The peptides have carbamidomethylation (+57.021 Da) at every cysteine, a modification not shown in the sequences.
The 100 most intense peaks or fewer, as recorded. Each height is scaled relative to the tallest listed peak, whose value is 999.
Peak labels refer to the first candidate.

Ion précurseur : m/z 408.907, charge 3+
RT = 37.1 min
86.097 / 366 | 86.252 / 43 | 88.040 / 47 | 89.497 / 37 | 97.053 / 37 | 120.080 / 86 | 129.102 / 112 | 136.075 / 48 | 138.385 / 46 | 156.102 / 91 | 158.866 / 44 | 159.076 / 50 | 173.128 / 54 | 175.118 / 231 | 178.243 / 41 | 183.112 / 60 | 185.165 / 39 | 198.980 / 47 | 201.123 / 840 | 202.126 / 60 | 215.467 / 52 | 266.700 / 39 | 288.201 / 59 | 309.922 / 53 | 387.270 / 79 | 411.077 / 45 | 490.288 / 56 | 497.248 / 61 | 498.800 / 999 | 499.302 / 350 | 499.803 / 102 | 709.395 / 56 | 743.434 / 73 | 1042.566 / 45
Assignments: 498.800 -> y8++, 201.123 -> a2+, 86.097 -> immonium L/I, 499.302 -> y8++ isotope, 175.118 -> y1+, 499.803 -> y8++ 2nd isotope, 387.270 -> y3+, 743.434 -> y6+, 202.126 -> a2+ isotope, 288.201 -> y2+, 490.288 -> y8-NH3++, 709.395 -> int. PRNELV, 88.040 -> a1+
Peptide call: DIPRNELVIR (very high, 99%)
Elemental formula: C53H93N17O16 | Theoretical neutral mass: 1223.6986 Da | Matched intensity: 75% | Backbone bonds with an ion: 5 of 9 | From protein: Glucose-6-phosphate 1-dehydrogenase (ASPBRDRAFT_37954, A0A1L9UVB2) | Residues: 357-366 | Protein's organism: Aspergillus brasiliensis | Measured neutral mass: 1223.699 Da

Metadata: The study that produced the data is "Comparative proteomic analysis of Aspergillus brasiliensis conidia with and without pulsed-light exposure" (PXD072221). The sample material stems from Aspergillus brasiliensis CBS 101740. Proteins briefly migrated in SDS-PAGE, excised as a single band, cysteines alkylated, trypsin digested; label-free LC-MS/MS on a Q Exactive HF. Sample conditions: strain: CBS 101740; material: conidia; treatment: untreated control; dose: 0 J/cm2. Enzymatic digestion was performed using trypsin. The mass spectrometer was Q Exactive HF.